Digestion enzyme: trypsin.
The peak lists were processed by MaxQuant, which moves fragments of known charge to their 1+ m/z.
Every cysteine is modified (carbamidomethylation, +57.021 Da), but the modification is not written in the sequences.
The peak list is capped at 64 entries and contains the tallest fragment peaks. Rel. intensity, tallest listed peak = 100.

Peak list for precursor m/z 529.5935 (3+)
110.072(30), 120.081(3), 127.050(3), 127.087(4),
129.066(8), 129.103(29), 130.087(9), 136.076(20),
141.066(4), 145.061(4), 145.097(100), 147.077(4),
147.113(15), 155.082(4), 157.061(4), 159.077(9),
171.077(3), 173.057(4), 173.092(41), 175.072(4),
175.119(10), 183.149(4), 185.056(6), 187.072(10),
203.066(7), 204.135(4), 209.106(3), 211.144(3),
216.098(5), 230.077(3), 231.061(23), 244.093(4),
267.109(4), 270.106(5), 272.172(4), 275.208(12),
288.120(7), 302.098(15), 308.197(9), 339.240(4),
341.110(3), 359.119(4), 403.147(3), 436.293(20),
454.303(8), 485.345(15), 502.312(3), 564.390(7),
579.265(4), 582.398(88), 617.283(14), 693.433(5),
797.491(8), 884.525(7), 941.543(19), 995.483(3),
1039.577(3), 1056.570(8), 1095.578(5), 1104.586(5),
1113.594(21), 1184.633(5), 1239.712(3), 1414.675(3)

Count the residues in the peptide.
Number of residues: 16.

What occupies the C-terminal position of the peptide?
Residue: lysine (K).

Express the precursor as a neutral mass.
The m/z less the proton mass (1.00728), all multiplied by 3, is 1585.759 Da.

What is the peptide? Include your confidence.
TADDAGN(+0.98)GSSQPPIKK
Reliability: high, 99%

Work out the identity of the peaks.
a2+ at 145.097, y5+ at 582.398, b2+ at 173.092, y1-H2O+ at 129.103, internal DD at 231.061, y11+ at 1113.594, internal PPIK at 436.293, y9+ at 941.543, y1+ at 147.113, internal ADD at 302.098, y4+ at 485.345, y2+ at 275.208, internal AD at 187.072, y1-NH3+ at 130.087, internal PPI at 308.197, internal AD-CO at 159.077, y10+ at 1056.570, internal AG at 129.066, y7+ at 797.491, b3+ at 288.120, y8+ at 884.525, internal DD-CO at 203.066, y6-NH3+ at 693.433, internal SQ at 216.098, y12+ at 1184.633, y11-H2O+ at 1095.578, b3-H2O+ at 270.106, internal SS-CO at 147.077, internal PI-CO at 183.149, internal GS at 145.061, internal GN(+0.98) at 173.057, internal DAG at 244.093, internal DDAG at 359.119, internal SS-H2O at 157.061, b2-H2O+ at 155.082, internal PIK at 339.240, internal SS at 175.072, b4+ at 403.147, internal GS-H2O at 127.050, internal PI at 211.144, y14+ at 1414.675, internal GN(+0.98)G at 230.077

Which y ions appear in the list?
y1, y2, y4, y5, y7, y8, y9, y10, y11, y12 and y14.

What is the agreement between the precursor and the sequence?
The deviation from the calculated m/z of 529.5934 is +0.2 ppm.